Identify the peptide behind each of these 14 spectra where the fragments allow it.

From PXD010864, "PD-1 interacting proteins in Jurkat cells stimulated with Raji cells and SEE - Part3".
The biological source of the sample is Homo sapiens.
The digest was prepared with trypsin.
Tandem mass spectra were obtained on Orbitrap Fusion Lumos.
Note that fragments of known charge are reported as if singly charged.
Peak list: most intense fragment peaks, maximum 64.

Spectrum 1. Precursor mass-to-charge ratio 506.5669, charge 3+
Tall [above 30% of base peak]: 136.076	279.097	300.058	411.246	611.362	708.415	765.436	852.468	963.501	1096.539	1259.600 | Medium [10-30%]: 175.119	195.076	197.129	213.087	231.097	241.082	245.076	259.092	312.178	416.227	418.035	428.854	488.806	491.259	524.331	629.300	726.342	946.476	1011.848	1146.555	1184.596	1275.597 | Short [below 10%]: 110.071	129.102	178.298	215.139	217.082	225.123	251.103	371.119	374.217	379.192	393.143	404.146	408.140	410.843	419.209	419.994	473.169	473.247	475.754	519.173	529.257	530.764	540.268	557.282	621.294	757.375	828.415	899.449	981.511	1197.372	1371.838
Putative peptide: M[+15.9949]ESGDEAAIERHR picked at isotope +1, 35%
Annotated peaks: {"1096.539": "y9", "852.468": "y7", "963.501": "y8-H2O", "312.178": "y2", "175.119": "y1", "491.259": "y8++", "540.268": "y9-NH3++", "110.071": "H immonium", "981.511": "y8"}

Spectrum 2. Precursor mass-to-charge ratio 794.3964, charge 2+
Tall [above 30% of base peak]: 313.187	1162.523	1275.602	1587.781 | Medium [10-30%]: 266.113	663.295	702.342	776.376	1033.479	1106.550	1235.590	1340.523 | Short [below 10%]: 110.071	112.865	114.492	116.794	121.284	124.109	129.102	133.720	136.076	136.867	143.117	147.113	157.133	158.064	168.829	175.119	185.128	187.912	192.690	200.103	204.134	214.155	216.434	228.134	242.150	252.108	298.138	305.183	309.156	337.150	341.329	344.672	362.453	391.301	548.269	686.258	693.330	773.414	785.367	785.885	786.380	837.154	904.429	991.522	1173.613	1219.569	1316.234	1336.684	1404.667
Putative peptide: IAQLEEQLDNETK[+57.0215], 35% / IAQLEEQLDNE[+57.0215]TK, 20%
Annotated peaks under the best match: {"1587.781": "p", "1162.523": "y9", "313.187": "b3", "1275.602": "y10", "776.376": "y6", "1033.479": "y8", "663.295": "y5", "702.342": "y11++", "548.269": "y4", "693.330": "y11-H2O++", "204.134": "y1", "185.128": "b2", "786.380": "p-NH3++ iso1", "305.183": "y2", "242.150": "internal QL", "200.103": "internal AQ", "785.885": "p-NH3++", "904.429": "y7", "214.155": "internal QL-CO", "157.133": "a2"}

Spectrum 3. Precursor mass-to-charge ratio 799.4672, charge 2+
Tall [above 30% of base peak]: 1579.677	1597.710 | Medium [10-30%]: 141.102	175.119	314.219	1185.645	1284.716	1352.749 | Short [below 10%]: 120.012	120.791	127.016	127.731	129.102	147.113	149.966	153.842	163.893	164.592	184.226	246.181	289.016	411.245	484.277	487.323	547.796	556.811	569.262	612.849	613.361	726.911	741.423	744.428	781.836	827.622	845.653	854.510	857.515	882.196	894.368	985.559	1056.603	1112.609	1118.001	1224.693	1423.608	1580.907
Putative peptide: KK[+57.0215]VEAQLQELQVK, 35% / [+57.0215]-KKVEAQLQELQVK, 30% / K[+57.0215]KVEAQLQELQVK, 10%
Annotated peaks under the best match: {"1284.716": "y11", "1185.645": "y10", "1352.749": "b11", "314.219": "b2", "1224.693": "b10", "1056.603": "y9", "487.323": "y4", "129.102": "y1-H2O", "246.181": "y2", "613.361": "b5", "612.849": "b10++", "547.796": "b9-NH3++", "744.428": "y6", "726.911": "y12-NH3++", "854.510": "b7", "857.515": "y7", "985.559": "y8", "741.423": "b6", "484.277": "y8-H2O++", "147.113": "y1"}

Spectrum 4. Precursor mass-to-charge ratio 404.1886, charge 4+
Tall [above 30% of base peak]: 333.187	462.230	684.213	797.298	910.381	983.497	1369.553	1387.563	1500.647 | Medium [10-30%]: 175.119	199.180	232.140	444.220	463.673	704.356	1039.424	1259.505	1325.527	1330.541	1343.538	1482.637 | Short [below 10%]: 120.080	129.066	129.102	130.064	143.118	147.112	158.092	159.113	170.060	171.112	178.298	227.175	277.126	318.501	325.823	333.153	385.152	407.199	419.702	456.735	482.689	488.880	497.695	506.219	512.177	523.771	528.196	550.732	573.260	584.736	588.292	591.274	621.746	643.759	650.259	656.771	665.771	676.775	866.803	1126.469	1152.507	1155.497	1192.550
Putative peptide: ILGADTSVDLEETGR and a calcium ion in place of two protons (+37.947 Da), position not fixed by the fragments, 90%
Source protein: ATP synthase F(1) complex subunit alpha, mitochondrial (ATP5F1A, P25705)
Residues: 59-73
Annotated peaks: {"1387.563": "y13", "910.381": "b9", "1369.553": "y13-H2O", "333.187": "y3", "462.230": "y4", "1500.647": "y14", "232.140": "y2", "1482.637": "y14-H2O", "444.220": "y4-H2O", "199.180": "a2", "175.119": "y1", "704.356": "y6", "1259.505": "y11", "1330.541": "y12", "591.274": "y5", "573.260": "y5-H2O", "1152.507": "b11", "171.112": "internal LG", "143.118": "internal LG-CO", "158.092": "y1-NH3", "227.175": "b2", "665.771": "y12++", "656.771": "y12-H2O++", "129.066": "internal GA", "621.746": "y11-NH3++"}

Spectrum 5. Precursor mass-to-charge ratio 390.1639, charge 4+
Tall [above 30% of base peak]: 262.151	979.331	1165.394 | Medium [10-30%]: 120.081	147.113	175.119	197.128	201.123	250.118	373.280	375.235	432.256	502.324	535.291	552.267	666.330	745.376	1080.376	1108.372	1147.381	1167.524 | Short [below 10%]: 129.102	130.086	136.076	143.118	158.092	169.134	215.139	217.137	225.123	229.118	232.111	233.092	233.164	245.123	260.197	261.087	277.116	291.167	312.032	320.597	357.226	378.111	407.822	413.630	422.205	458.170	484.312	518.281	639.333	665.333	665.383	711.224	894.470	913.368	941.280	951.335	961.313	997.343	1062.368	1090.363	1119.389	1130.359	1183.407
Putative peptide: ELDDATEANEGLSR + a calcium ion in place of two protons (+37.947 Da) (site open), 40%
Annotated peaks: {"262.151": "y2", "979.331": "b9-H2O", "1165.394": "b11-H2O", "375.235": "y3", "201.123": "internal LS", "175.119": "y1", "1108.372": "b10-H2O", "432.256": "y4", "1183.407": "b11", "245.123": "y2-NH3", "158.092": "y1-NH3", "913.368": "y8", "357.226": "y3-H2O", "997.343": "b9", "225.123": "b2-H2O", "215.139": "a2", "229.118": "internal LD"}

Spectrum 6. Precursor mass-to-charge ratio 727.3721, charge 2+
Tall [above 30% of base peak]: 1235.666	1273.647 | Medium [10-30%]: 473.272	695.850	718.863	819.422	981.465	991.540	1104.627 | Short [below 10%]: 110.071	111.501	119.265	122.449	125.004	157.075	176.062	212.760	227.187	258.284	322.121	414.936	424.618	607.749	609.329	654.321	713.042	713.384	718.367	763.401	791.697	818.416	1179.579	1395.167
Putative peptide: W[+31.9898]MLAGRPHPTQK, 85%
Modified residues: dioxidation on W1
Share of listed intensity explained: 58%
Source protein: Acetyl-CoA carboxylase 1 (ACACA, Q13085)
Residues: 1936-1947
Annotated peaks: {"1235.666": "y11", "981.465": "b8", "1104.627": "y10", "718.863": "p-NH3++", "991.540": "y9", "473.272": "y4", "718.367": "p-H2O++", "609.329": "y11-H2O++", "322.121": "a2", "1179.579": "b10", "654.321": "b11++", "110.071": "H immonium"}

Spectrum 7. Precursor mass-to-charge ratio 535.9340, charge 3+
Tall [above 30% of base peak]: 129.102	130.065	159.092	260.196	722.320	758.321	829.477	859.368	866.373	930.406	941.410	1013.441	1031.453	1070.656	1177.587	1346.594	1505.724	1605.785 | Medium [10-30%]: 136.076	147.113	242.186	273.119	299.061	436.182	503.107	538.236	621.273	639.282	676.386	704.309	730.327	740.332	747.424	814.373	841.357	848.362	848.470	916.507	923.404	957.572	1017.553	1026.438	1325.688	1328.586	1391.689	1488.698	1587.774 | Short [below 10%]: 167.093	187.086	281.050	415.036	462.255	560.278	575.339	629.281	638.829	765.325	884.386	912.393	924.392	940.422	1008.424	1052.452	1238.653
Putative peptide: H[+57.0215]RDYETATLSDIK, 55% / HRD[+57.0215]YETATLSDIK, 10% / [+57.0215]-HRDYETATLSDIK, 5%
Annotated peaks under the best match: {"1605.785": "p", "1346.594": "b11", "758.321": "b5", "260.196": "y2", "1031.453": "b8", "129.102": "y1-H2O", "859.368": "b6", "930.406": "b7", "1013.441": "b8-H2O", "1328.586": "b11-H2O", "676.386": "y6", "147.113": "y1", "841.357": "b6-H2O", "747.424": "y7", "136.076": "Y immonium", "848.470": "y8", "242.186": "y2-H2O", "730.327": "a5", "629.281": "b4", "167.093": "a1", "462.255": "y4", "912.393": "b7-H2O", "575.339": "y5"}

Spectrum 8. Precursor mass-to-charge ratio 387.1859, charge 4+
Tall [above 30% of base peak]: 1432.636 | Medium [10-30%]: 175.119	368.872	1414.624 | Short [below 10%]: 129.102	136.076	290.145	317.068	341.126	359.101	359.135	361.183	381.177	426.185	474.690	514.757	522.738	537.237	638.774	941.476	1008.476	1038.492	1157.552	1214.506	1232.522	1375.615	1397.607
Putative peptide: LGVQTVAVYSEADR, carrying a calcium ion in place of two protons (+37.947 Da) at an undetermined site, 90%
Source protein: Methylcrotonoyl-CoA carboxylase subunit alpha, mitochondrial (MCCC1, Q96RQ3)
Residues: 71-84
Annotated peaks: {"1432.636": "y13", "1414.624": "y13-H2O", "175.119": "y1", "361.183": "y3", "638.774": "y11++", "290.145": "y2", "474.690": "y8++", "1375.615": "y12", "136.076": "Y immonium"}

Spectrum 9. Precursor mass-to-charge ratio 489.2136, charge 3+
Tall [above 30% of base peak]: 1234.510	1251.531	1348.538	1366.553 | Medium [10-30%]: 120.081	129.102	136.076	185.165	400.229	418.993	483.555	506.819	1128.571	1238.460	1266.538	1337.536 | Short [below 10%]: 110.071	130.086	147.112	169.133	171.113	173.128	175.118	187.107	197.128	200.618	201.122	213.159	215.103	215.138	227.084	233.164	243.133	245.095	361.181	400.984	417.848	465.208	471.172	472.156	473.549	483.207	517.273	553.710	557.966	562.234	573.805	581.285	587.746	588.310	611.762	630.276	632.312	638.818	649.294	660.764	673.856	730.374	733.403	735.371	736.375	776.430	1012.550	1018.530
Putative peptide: unassigned

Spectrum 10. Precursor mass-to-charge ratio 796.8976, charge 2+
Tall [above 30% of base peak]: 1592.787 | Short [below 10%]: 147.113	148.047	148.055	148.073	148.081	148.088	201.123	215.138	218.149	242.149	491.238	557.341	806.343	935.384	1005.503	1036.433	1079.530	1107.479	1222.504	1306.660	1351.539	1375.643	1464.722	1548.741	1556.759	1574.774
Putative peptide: GAGTGGLGLAVEGPSEAK + a sodium ion in place of a proton (+21.982 Da) (site open), 40%
Annotated peaks: {"1592.787": "p", "1375.643": "b16", "1306.660": "y14", "1079.530": "y11", "1005.503": "b12", "1464.722": "y16", "218.149": "y2", "147.113": "y1", "201.123": "y2-NH3"}

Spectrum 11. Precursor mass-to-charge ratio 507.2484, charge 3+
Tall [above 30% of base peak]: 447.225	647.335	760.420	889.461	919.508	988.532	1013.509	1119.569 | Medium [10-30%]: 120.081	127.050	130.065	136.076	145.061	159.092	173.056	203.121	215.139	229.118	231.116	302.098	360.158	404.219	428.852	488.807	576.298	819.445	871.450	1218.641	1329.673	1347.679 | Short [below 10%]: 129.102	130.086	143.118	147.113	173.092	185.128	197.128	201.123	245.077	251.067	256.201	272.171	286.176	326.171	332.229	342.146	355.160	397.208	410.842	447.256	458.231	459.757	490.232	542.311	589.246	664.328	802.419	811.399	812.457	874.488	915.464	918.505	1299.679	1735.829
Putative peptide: GDEVMVELAEN[+0.9840]GKK, 99%
Modified residues: deamidation on N11
Share of listed intensity explained: 52%
Source protein: Myosin-10 (MYH10, P35580)
Residues: 55-68
Annotated peaks: {"1119.569": "y10", "988.532": "y9", "889.461": "y8", "760.420": "y7", "647.335": "y6", "1218.641": "y11", "173.056": "b2", "203.121": "internal VM-CO", "1347.679": "y12", "302.098": "b3", "231.116": "internal VM", "229.118": "internal EV", "871.450": "y8-H2O", "1329.673": "y12-H2O", "576.298": "y5", "145.061": "a2", "360.158": "internal EVM", "201.123": "internal EV-CO", "129.102": "y1-H2O", "147.113": "y1", "332.229": "y3", "447.256": "y4", "245.077": "internal DE", "342.146": "internal EVM-H2O", "185.128": "internal LA", "130.086": "y1-NH3"}

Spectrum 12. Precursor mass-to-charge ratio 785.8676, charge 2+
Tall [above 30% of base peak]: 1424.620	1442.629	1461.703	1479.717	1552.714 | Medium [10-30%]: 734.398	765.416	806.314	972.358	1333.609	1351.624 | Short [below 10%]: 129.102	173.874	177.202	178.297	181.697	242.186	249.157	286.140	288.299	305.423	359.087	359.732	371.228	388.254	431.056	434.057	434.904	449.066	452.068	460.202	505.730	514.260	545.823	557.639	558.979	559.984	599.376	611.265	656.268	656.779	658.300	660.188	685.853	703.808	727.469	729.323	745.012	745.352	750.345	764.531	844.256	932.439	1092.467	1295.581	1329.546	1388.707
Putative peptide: LKEC[+57.0215]C[+57.0215]DKPLLEK with a calcium ion in place of two protons (+37.947 Da); the site is not settled, 90%
Source protein: Albumin (ALB, P02769)
Residues: 298-309
Annotated peaks: {"1424.620": "b11", "972.358": "b7", "599.376": "y5", "129.102": "y1-H2O", "1329.546": "y10", "703.808": "b11-H2O++", "242.186": "b2", "656.268": "y10-H2O++", "371.228": "b3", "727.469": "y6", "1295.581": "b10", "729.323": "y11++", "844.256": "b6"}

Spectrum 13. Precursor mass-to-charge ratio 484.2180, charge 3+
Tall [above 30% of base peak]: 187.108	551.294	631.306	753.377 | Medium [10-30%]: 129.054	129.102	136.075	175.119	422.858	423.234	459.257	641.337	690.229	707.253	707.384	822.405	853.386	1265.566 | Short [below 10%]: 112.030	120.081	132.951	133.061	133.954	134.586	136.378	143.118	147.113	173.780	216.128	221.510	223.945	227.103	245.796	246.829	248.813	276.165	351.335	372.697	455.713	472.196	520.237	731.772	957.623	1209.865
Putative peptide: QGPEESGLGDGTGPK + a sodium ion in place of a proton (+21.982 Da) (site open), 40%
Annotated peaks: {"631.306": "y7", "129.102": "y1-H2O", "1265.566": "y13", "690.229": "b7-NH3", "459.257": "y5", "147.113": "y1", "520.237": "y11++", "372.697": "y8++"}

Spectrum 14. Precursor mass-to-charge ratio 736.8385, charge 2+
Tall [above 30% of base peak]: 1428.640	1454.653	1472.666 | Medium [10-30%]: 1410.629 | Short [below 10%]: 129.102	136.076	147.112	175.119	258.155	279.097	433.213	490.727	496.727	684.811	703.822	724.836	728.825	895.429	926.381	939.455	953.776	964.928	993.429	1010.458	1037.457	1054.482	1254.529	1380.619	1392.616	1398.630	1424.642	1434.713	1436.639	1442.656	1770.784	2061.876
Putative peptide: GFVDDIIQPSSTR, carrying a calcium ion in place of two protons (+37.947 Da) at an undetermined site, 30%
Annotated peaks: {"1472.666": "p", "1398.630": "y12-NH3", "1054.482": "y9", "1037.457": "y9-NH3", "175.119": "y1", "926.381": "b8", "258.155": "y2-H2O"}